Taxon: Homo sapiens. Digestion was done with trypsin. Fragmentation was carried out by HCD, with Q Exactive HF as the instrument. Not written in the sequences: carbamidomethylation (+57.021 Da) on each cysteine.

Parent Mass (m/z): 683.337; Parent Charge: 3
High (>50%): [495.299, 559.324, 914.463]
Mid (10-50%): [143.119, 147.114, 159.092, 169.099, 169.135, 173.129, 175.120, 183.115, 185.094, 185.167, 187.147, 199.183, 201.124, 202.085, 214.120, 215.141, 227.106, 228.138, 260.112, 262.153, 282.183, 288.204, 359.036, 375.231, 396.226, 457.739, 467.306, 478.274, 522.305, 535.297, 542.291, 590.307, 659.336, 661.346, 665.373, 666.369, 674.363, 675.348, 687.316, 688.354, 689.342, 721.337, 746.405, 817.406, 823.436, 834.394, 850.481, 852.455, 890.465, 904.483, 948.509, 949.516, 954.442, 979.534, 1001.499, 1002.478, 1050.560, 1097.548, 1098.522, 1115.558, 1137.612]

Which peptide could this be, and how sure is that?
VCEAGGLFVNSPEEPSLSR, secure

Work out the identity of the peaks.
{"175.120": "y1", "262.153": "y2", "375.231": "y3", "559.324": "y5", "688.354": "y6", "817.406": "y7", "914.463": "y8", "457.739": "y8^2+", "1001.499": "y9", "1115.558": "y10", "260.112": "b2", "687.316": "b7", "834.394": "b8", "542.291": "y5-NH3", "1097.548": "y10-H2O", "1098.522": "y10-NH3"}